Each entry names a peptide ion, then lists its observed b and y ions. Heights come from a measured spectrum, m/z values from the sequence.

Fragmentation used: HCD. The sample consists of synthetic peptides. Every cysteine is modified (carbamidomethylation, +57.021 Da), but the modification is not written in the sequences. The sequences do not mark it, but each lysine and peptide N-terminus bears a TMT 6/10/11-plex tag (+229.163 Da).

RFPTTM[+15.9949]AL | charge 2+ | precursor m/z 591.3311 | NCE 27
mz:132.102 int:0.12 "y1"
mz:203.139 int:0.30 "y2"
mz:350.174 int:0.17 "y3"
mz:366.224 int:0.13 "b4++"
mz:386.271 int:0.25 "b1"
mz:416.748 int:0.17 "b5++"
mz:451.222 int:0.13 "y4"
mz:490.265 int:0.88 "b6++"
mz:525.784 int:1.00 "b7++"
mz:533.340 int:0.26 "b2"
mz:649.323 int:0.18 "y6"
mz:832.488 int:0.10 "b5"

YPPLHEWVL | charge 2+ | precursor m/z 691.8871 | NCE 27
mz:231.170 int:0.01 "y2"
mz:393.234 int:0.07 "b1"
mz:417.250 int:0.03 "y3"
mz:419.245 int:0.15 "b5++"
mz:483.766 int:0.97 "b6++"
mz:490.286 int:0.01 "b2"
mz:546.292 int:0.02 "y4"
mz:576.806 int:0.94 "b7++"
mz:626.340 int:1.00 "b8++"
mz:700.423 int:0.12 "b4"
mz:837.482 int:0.09 "b5"
mz:966.525 int:0.08 "b6"
mz:990.541 int:0.04 "y8"

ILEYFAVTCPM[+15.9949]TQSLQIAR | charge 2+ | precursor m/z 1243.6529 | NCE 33
mz:175.119 int:0.19 "y1"
mz:246.156 int:0.09 "y2"
mz:343.254 int:0.74 "b1"
mz:359.240 int:0.06 "y3"
mz:456.338 int:0.50 "b2"
mz:487.299 int:0.08 "y4"
mz:585.381 int:1.00 "b3"
mz:600.383 int:0.06 "y5"
mz:687.415 int:0.09 "y6"
mz:748.444 int:0.65 "b4"
mz:815.473 int:0.12 "y7"
mz:895.513 int:0.55 "b5"
mz:916.521 int:0.07 "y8"
mz:966.550 int:0.67 "b6"
mz:1063.556 int:0.01 "y9"
mz:1065.618 int:0.60 "b7"
mz:1160.609 int:0.20 "y10"
mz:1166.666 int:0.22 "b8"
mz:1320.640 int:0.08 "y11"
mz:1326.697 int:0.09 "b9"
mz:1421.688 int:0.15 "y12"
mz:1520.756 int:0.07 "y13"
mz:1591.793 int:0.07 "y14"
mz:1738.861 int:0.04 "y15"
mz:1901.925 int:0.03 "y16"

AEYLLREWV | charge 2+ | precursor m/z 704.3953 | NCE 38
mz:118.086 int:0.04 "y1"
mz:301.207 int:0.30 "b1"
mz:304.166 int:0.18 "y2"
mz:430.250 int:0.48 "b2"
mz:488.295 int:0.61 "b6++"
mz:552.816 int:0.40 "b7++"
mz:589.309 int:0.09 "y4"
mz:593.313 int:0.58 "b3"
mz:645.856 int:0.26 "b8++"
mz:702.393 int:0.11 "y5"
mz:706.397 int:1.00 "b4"
mz:815.477 int:0.11 "y6"
mz:819.481 int:0.39 "b5"
mz:978.541 int:0.32 "y7"
mz:1107.583 int:0.24 "y8"

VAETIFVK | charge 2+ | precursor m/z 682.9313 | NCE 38
mz:329.239 int:0.92 "b1"
mz:376.276 int:1.00 "y1"
mz:400.276 int:0.44 "b2"
mz:475.344 int:0.50 "y2"
mz:529.318 int:0.62 "b3"
mz:622.413 int:0.84 "y3"
mz:630.366 int:0.72 "b4"
mz:735.497 int:0.28 "y4"
mz:743.450 int:0.59 "b5"
mz:836.544 int:0.38 "y5"
mz:890.518 int:0.55 "b6"
mz:965.587 int:0.23 "y6"
mz:989.587 int:0.31 "b7"
mz:1036.624 int:0.59 "y7"

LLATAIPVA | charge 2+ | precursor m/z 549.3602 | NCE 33
mz:189.123 int:0.06 "y2"
mz:286.176 int:0.86 "y3"
mz:343.254 int:0.04 "b1"
mz:399.260 int:0.02 "y4"
mz:456.338 int:0.05 "b2"
mz:527.375 int:0.07 "b3"
mz:628.423 int:0.18 "b4"
mz:699.460 int:1.00 "b5"
mz:812.544 int:0.80 "b6"